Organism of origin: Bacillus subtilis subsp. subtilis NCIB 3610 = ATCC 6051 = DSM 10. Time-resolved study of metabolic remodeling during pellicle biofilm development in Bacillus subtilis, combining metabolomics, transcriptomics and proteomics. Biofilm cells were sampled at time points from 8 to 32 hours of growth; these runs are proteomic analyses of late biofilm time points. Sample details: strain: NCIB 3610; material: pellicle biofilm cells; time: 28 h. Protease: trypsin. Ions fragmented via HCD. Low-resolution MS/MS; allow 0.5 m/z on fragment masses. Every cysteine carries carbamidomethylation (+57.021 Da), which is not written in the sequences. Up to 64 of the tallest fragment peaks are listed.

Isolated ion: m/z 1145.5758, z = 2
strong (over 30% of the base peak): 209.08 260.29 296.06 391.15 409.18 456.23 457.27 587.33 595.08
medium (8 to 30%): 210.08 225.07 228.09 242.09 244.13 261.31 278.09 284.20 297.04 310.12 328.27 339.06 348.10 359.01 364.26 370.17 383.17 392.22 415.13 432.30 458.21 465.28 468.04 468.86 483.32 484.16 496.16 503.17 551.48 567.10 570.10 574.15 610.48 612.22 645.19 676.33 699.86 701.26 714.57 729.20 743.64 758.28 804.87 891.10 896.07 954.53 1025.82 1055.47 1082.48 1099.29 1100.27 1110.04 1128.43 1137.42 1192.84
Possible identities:
1) AHSLWCSEQLSQYLMPVIK | confident, 99%
Chemical formula: C103H160N26O29S2 | Monoisotopic mass: 2289.1286 Da | Explained intensity: 48% | Bond coverage: 9 of 18 | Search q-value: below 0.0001 | Protein match: Pulcherriminic acid synthase (cypX, O34926) | Species: Bacillus subtilis | Observed mass: 2289.137 Da
Fragment matches:
209.08 b2+
242.09 y2-H2O+
260.29 y2+
278.09 b3-H2O+
296.06 b3+
391.15 b4-H2O+
392.22 b4-H2O+ isotope
409.18 b4+
456.23 y4+
457.27 y4+ isotope
587.33 y5+
595.08 b5+
1082.48 b9-NH3+
1099.29 b9+
1110.04 y18++